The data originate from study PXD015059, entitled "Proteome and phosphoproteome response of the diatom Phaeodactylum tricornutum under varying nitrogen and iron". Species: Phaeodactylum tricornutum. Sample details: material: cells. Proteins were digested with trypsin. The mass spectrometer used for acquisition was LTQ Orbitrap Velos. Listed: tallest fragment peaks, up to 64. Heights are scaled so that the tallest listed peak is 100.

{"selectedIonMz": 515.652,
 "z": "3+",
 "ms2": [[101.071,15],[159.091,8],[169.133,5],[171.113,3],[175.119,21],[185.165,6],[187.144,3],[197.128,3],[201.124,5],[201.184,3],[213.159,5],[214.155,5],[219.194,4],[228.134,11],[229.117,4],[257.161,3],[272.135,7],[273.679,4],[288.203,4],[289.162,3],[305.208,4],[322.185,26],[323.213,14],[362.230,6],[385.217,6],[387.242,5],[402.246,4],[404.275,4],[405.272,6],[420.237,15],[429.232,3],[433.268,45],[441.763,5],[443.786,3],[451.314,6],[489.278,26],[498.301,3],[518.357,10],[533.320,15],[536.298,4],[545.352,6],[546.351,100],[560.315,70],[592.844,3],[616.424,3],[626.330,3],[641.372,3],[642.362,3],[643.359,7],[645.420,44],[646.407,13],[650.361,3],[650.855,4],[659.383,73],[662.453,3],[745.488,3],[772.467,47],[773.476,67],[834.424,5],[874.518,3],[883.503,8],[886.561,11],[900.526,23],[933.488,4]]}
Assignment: [+304.2054]-GALVQIVASLNR
Estimated confidence: 0.99
Runners-up: none found
Theoretical neutral mass: 1543.9353 Da | Matched intensity: 76% | Backbone bonds with an ion: 11 of 11 | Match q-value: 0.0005 | Organism: Phaeodactylum tricornutum | Observed mass: 1543.934 Da
Labelled peaks: immonium Q at 101.071, internal-VA at 171.113, y1 at 175.119, internal-LV-CO at 185.165, internal-SL at 201.124, internal-LV at 213.159, internal-VQ at 228.134, y2-NH3 at 272.135, y2 at 289.162, b1 at 362.230, y3-NH3 at 385.217, y3 at 402.246, a2 at 405.272, b2 at 433.268, y8-H2O(2+) at 441.763, y4 at 489.278, a3 at 518.357, b3 at 546.351, y5 at 560.315, y6-H2O at 641.372, y6-NH3 at 642.362, b4 at 645.420, y6 at 659.383, a5 at 745.488, y7 at 772.467, b5 at 773.476, y8-NH3 at 883.503, b6 at 886.561, y8 at 900.526